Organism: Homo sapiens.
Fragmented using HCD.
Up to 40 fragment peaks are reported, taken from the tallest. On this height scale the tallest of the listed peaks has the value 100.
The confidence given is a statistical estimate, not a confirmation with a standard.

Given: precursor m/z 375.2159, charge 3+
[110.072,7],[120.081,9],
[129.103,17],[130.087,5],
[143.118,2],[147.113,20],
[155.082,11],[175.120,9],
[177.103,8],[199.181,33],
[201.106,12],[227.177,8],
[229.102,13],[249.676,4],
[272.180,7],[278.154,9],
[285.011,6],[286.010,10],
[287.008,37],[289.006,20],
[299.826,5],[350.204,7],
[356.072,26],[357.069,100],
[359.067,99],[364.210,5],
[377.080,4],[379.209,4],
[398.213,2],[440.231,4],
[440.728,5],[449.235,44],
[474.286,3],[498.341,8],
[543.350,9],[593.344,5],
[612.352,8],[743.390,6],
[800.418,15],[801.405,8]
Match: IIPGMTLNHK
P(correct): 99%
Alternatives: -
Mods: none | Chemical formula: C50H86N14O13S | From protein: Tubby-related protein 3 (TULP3, O75386)
Peak assignments:
147.113 y1+
398.213 y3+
612.352 y5+
743.390 y6+
800.418 y7+
449.235 y8++
299.826 y8+++
227.177 b2+
129.103 y1-H2O+
130.087 y1-NH3+
440.231 y8-H2O++
440.728 y8-NH3++
199.181 a2+
110.072 imm H